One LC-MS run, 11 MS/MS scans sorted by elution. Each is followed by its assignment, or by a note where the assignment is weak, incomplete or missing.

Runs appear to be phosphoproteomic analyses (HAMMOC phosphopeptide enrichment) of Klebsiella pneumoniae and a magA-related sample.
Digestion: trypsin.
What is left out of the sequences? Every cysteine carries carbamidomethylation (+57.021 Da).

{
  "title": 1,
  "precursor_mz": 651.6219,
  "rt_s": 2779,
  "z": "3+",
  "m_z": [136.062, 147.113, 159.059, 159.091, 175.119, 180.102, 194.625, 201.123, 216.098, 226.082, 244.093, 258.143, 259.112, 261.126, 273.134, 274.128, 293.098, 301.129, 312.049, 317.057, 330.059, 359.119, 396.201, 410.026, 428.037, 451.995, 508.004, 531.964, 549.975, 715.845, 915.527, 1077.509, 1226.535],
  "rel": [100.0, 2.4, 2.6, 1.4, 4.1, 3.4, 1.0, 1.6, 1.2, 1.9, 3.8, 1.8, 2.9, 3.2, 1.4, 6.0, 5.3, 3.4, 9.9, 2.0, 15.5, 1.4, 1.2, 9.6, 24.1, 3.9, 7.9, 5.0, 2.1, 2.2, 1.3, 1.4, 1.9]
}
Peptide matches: no reliable match

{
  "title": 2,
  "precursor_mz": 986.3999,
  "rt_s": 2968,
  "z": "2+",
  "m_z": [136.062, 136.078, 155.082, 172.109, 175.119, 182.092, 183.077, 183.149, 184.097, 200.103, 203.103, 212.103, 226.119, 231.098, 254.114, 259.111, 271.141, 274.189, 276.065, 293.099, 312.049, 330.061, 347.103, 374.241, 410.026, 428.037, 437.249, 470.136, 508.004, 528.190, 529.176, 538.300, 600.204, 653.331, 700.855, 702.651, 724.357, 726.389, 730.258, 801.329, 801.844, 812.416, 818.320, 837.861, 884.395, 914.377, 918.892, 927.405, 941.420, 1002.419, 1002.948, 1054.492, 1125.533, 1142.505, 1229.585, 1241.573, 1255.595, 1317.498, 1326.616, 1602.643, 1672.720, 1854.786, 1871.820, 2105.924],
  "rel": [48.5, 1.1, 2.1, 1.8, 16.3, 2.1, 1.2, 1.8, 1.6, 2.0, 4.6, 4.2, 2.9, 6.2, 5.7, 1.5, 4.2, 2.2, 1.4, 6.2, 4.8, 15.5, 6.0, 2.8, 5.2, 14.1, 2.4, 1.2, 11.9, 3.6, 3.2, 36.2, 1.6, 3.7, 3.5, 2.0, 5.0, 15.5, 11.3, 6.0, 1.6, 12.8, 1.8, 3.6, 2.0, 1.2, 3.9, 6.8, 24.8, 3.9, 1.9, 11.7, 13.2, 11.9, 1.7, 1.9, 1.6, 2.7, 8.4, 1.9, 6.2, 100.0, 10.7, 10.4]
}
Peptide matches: unassigned

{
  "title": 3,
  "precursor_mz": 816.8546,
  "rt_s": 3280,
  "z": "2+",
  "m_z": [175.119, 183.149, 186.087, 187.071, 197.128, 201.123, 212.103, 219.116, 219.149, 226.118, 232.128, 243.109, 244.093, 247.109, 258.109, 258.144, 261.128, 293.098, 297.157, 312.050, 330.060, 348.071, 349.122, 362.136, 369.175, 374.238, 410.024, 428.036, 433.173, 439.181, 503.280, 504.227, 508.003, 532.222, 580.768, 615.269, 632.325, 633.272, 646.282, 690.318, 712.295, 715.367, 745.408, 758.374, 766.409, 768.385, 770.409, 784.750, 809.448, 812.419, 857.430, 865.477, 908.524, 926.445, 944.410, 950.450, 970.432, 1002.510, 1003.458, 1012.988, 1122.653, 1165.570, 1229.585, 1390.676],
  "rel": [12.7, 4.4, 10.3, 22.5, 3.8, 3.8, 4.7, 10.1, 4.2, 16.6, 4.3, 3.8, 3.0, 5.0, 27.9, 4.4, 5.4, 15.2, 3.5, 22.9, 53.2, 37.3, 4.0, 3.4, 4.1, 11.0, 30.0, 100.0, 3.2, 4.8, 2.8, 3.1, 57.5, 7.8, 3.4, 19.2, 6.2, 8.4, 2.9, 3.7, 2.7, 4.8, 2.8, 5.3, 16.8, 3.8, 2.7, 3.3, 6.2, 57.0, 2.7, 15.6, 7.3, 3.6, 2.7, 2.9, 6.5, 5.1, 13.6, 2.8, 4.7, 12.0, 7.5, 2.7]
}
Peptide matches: no peptide assigned

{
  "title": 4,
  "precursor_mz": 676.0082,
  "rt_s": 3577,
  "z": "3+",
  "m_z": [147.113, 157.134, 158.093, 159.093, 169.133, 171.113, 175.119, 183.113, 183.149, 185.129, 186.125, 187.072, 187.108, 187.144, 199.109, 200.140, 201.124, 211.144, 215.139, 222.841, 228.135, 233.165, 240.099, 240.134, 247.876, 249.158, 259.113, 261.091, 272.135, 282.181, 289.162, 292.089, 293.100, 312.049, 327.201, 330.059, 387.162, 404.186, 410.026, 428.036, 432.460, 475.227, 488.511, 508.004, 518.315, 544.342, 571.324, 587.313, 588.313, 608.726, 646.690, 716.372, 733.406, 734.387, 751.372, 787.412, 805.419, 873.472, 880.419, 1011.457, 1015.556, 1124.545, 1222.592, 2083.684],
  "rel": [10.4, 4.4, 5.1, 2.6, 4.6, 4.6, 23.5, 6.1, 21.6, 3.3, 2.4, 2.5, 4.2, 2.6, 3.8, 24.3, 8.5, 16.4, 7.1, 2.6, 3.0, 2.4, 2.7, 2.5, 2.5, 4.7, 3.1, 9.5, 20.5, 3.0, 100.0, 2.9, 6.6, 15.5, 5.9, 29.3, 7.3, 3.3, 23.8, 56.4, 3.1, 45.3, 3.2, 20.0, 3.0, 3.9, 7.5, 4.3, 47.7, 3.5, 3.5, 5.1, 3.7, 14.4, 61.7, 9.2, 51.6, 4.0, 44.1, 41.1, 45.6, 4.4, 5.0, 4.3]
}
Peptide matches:
1. KQQSVYAPLMEYIADNR - secure, 99%
Calculated monoisotopic mass: 2024.9990 Da
Precursor error: +1.9 ppm
Fragment ions: 289.16: y2; 751.37: y6; 805.42: b7; 588.31: y5; 1015.56: b9; 475.23: y4; 880.42: y7; 1011.46: y8; 175.12: y1; 183.15: int PL-28; 272.14: y2-17; 211.14: int PL; 734.39: b6; 261.09: int ME; 787.41: b7-18; 571.32: b5; 387.16: y3-17; 158.09: y1-17; 716.37: b6-18; 1124.55: y9; 157.13: int IA-28; 187.11: int SV; 404.19: y3; 185.13: int IA; 282.18: int APL; 240.13: b2-17; 187.07: int AD

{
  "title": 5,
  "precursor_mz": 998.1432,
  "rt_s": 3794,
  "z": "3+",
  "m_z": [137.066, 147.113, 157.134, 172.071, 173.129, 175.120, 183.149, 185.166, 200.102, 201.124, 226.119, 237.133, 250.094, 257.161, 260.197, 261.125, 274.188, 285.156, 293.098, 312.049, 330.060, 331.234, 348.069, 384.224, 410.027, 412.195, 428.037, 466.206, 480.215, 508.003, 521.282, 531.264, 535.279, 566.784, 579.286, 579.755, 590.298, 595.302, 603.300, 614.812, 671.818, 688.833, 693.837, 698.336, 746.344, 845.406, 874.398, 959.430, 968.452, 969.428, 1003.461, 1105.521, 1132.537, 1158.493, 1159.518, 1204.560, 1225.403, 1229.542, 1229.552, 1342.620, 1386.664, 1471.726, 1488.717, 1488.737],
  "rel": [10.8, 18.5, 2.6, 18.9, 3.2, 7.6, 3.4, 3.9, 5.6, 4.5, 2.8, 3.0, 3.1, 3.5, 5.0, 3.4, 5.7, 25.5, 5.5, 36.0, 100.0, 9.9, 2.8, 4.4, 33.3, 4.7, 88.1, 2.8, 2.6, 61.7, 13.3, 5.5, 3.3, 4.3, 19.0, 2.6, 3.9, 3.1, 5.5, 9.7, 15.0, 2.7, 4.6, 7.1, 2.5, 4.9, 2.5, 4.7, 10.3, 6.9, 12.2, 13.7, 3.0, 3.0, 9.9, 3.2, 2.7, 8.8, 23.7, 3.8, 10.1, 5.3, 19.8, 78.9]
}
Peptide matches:
1. EAQHIPWQAAGAEVIVECTGFYTSAEK - probable, 90%
Calculated monoisotopic mass: 2991.4073 Da
Precursor error: +0.2 ppm
Fragment ions: 1488.72: b14; 579.29: b5; 147.11: y1; 1003.46: y9; 698.34: y6; 531.26: b9^2+; 1471.73: b14-17; 845.41: y7; 566.78: b10^2+; 535.28: y5; 595.30: b11^2+; 1132.54: b10; 466.21: b4

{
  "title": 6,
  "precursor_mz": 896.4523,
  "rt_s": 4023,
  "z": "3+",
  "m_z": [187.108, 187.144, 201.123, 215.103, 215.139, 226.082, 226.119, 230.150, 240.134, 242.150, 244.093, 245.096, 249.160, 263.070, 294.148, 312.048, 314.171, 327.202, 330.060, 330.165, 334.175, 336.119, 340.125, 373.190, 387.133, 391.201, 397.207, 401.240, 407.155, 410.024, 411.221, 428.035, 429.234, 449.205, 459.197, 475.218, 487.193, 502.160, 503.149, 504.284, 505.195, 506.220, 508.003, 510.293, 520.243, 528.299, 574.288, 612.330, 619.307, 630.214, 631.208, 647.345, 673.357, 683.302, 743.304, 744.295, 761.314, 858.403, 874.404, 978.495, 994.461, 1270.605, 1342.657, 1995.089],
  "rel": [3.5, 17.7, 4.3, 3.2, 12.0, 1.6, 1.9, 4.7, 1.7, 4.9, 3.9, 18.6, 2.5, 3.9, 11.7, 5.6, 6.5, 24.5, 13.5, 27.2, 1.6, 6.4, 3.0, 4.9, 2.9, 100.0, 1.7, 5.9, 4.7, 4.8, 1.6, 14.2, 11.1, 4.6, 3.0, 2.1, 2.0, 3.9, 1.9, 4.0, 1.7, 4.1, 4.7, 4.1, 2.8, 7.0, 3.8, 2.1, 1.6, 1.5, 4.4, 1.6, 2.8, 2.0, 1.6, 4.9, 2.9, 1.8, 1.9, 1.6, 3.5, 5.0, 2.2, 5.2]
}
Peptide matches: unidentified

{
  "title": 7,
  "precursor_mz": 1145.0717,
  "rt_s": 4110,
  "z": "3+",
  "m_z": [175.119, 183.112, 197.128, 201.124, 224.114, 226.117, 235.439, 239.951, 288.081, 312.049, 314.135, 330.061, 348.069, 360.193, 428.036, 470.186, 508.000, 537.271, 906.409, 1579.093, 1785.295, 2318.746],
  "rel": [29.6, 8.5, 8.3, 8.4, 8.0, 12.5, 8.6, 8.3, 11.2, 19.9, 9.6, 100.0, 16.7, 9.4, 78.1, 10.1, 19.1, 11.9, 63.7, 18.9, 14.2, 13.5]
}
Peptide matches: none found

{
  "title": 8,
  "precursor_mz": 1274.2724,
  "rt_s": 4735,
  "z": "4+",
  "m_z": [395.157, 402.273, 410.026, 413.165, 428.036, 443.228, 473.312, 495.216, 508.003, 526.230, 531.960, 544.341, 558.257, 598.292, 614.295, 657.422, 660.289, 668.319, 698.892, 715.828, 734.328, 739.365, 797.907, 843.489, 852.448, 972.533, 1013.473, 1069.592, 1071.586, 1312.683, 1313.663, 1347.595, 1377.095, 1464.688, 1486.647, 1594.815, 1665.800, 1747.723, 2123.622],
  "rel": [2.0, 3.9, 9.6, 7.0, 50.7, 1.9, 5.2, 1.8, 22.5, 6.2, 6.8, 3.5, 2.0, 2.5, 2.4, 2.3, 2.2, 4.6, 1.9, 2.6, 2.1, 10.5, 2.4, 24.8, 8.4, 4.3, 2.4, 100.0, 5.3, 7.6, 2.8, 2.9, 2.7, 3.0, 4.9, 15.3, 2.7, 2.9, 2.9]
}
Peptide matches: unidentified

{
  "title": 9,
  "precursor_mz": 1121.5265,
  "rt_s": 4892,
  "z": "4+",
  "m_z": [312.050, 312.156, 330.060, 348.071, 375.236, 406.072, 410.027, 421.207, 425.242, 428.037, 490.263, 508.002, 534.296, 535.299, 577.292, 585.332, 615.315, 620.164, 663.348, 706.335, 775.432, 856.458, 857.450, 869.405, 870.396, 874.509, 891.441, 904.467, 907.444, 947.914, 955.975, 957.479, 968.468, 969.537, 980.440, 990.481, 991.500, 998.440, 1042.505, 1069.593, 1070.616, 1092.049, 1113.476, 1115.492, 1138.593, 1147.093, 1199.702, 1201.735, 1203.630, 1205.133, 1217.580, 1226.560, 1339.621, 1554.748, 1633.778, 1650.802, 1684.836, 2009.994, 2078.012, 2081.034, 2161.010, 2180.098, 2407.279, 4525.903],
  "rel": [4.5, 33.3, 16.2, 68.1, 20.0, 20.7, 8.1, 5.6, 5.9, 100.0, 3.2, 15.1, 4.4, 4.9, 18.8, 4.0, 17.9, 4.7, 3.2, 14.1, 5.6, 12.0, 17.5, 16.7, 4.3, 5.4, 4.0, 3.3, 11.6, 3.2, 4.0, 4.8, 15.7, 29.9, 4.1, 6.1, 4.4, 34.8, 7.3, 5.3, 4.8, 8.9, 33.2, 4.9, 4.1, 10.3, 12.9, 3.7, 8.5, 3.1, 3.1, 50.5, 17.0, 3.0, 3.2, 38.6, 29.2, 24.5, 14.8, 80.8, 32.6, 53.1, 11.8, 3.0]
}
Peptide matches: none found

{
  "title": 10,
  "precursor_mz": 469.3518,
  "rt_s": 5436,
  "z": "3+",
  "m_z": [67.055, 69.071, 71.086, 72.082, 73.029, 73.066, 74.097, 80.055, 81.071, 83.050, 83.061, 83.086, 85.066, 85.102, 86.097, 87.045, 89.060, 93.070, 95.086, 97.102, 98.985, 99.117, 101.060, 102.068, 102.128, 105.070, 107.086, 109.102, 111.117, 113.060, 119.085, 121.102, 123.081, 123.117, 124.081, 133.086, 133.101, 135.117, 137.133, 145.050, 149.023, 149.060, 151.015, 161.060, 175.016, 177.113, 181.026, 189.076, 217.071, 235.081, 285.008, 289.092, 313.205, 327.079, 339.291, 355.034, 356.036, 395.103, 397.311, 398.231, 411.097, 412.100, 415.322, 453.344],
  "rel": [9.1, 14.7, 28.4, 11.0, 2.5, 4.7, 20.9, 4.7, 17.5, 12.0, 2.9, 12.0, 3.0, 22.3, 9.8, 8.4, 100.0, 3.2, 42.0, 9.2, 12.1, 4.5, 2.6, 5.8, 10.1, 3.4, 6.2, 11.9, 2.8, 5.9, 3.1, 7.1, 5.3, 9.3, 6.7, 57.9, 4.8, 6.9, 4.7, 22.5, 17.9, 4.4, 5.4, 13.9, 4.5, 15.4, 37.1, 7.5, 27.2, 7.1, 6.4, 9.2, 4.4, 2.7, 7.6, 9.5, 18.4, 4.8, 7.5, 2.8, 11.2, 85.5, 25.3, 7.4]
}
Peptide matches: no reliable match

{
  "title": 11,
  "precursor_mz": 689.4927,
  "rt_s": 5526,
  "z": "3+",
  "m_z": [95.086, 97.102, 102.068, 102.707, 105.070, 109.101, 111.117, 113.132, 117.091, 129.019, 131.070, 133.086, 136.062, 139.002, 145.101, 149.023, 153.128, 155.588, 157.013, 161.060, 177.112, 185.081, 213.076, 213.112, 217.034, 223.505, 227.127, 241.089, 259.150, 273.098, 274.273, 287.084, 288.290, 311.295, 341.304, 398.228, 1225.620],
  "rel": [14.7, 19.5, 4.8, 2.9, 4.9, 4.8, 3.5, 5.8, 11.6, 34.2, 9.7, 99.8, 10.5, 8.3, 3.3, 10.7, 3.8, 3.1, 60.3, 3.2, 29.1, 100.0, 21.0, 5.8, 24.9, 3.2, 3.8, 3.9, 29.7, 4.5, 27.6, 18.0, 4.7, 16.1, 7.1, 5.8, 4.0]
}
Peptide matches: not identified